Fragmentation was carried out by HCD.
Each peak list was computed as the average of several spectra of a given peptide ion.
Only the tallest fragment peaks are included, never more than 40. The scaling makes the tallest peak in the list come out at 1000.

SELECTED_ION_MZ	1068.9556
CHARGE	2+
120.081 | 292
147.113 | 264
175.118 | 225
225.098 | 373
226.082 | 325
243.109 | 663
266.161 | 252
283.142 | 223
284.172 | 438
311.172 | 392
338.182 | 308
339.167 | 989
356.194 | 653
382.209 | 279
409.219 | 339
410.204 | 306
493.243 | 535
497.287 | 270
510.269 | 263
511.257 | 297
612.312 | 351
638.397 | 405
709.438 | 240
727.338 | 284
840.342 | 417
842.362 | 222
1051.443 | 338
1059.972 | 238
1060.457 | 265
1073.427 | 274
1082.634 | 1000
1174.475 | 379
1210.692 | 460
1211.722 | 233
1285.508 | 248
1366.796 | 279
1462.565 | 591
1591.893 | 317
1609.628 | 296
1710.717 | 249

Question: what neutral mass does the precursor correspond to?
2135.897 Da, found by subtracting 1.00728 from the m/z and multiplying the difference by 2.

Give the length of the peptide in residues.
Residues: 17.

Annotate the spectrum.
- 147.113: y1
- 284.172: y2
- 497.287: y4
- 612.312: y5
- 727.338: y6
- 842.362: y7
- 1073.427: y8
- 1174.475: y9
- 1462.565: y11
- 1609.628: y12
- 243.109: b2
- 356.194: b3
- 266.161: y2-H2O
- 1285.508: y10-NH3
- 225.098: b2-H2O
- 226.082: b2-NH3
- 338.182: b3-H2O
- 339.167: b3-NH3
- 409.219: b4-H2O
- 410.204: b4-NH3
- 510.269: b5-H2O
- 511.257: b5-NH3
- 120.081: immonium F

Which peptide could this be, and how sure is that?
QNLATFC(+57.02)QTW(+44.99)DDDNVHK
Posterior probability: 0.99

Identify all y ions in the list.
y1, y2, y4, y5, y6, y7, y8, y9, y11 and y12.

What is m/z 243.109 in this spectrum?
m/z 243.109 corresponds to b2, i.e. the first 2 residues (QN), charge 1+.

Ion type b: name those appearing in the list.
b2 and b3.